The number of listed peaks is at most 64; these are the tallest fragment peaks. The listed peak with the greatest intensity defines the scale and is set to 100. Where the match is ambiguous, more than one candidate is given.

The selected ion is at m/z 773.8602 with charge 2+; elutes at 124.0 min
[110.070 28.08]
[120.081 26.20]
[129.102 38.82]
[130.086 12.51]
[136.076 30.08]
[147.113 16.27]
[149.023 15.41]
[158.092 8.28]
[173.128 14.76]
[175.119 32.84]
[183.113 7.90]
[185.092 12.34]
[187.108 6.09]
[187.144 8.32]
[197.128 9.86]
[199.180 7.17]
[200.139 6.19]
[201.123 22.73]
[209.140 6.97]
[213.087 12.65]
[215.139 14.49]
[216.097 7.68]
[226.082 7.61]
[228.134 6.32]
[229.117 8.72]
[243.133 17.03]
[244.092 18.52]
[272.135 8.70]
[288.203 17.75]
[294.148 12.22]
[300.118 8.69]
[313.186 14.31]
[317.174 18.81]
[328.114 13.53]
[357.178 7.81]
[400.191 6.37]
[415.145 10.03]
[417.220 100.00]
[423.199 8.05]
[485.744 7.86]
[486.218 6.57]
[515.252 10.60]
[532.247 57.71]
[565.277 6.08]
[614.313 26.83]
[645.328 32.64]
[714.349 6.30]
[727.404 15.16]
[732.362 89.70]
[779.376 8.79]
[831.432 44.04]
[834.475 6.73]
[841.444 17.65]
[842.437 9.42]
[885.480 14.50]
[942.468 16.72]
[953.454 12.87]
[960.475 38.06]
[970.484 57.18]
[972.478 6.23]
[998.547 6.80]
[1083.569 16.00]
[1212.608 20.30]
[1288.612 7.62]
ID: SPDDSFYTNLLM(ox)K, probability 90%
Mods: oxidation on M12; Theoretical neutral mass: 1545.7021 Da; Precursor error: +2.4 ppm; Backbone bonds with an ion: 5 of 12; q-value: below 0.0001; From protein: Saposin B-type domain-containing protein (G4VHH4); Residues: 123-135; Taxon: Schistosoma mansoni; Residues whose order the peaks leave open: S1-P2, S5-L11
Identified fragments: 147.113 is y1, 294.148 is y2, 185.092 is b2, 300.118 is b3, 415.145 is b4, 129.102 is y1-H2O, 130.086 is y1-NH3, 834.475 is y7-CH4SO, 120.081 is imm F, 136.076 is imm Y

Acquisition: The sample was prepared from Schistosoma mansoni. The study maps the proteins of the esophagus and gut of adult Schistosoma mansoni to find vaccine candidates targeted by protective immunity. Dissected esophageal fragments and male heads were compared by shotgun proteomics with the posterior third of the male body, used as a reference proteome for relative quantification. Adult worms perfused from mice at 45 days, fixed in RNAlater, microdissected; sonicated, RapiGest denaturation, reduction/alkylation, trypsin digestion; nano-LC-MS/MS DDA on Q Exactive HF, Orbitrap Fusion (CID/HCD) or Q Exactive (geLC). Conditions of this sample: material: male posterior third (back end); time: adult, 45 days after mouse infection; sex: male. Proteins were proteolysed with trypsin.